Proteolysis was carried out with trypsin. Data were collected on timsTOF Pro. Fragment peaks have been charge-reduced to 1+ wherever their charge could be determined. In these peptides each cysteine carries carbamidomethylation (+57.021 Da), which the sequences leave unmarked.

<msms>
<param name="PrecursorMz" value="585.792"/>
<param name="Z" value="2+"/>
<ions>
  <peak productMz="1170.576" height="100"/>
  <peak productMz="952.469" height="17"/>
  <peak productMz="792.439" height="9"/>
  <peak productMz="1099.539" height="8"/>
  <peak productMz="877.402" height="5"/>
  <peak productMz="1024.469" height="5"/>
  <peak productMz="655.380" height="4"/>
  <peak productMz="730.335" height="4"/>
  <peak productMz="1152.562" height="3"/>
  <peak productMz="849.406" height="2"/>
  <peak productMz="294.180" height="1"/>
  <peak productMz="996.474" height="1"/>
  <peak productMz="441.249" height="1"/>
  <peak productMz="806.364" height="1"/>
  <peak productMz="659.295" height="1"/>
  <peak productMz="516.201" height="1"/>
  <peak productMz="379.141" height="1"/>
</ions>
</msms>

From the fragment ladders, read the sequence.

Precursor m/z 585.792, charge 2+, neutral mass 1169.569 Da.

Starting from water plus a proton (19.018), the y series reads from the C-terminus:
y2 294.180: +275.162 = tentatively F + K, order unknown
y3 441.249: +147.069 = F
y 655.380: +214.131 = tentatively L/I + T, order unknown
y 792.439: +137.059 = H
y 952.469: +160.030 = C(+57.02)
y 1099.539: +147.070 = F
From: last y ion; to: whole peptide (MH+); difference: 71.04 = A

b series read N-terminus first; origin at a proton (1.007):
b 379.141: +378.134 = a gap, not read here
b 516.201: +137.060 = H
b 730.335: +214.134 = tentatively L/I + T, order unknown
b 877.402: +147.067 = F
b 1024.469: +147.067 = F
MH+ minus water minus the last b ion: 128.10 = K

So far the sequence reads AFCH<214.134>FFK, with masses in place of the unread parts.

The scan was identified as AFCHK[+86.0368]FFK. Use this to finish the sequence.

The gap of 214.134 is K[+86.0368], calculated 214.132.
Total: 1169.569 Da calculated, 1169.569 Da from the precursor.

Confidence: 90%
Assignments: [(1170.576, "prec"), (952.469, "y6"), (792.439, "y5"), (1099.539, "y7"), (877.402, "b6"), (1024.469, "b7"), (655.380, "y4"), (730.335, "b5"), (849.406, "a6"), (294.180, "y2"), (996.474, "a7"), (441.249, "y3"), (659.295, "internal FCHK[+86.0368]"), (516.201, "b4"), (379.141, "b3")]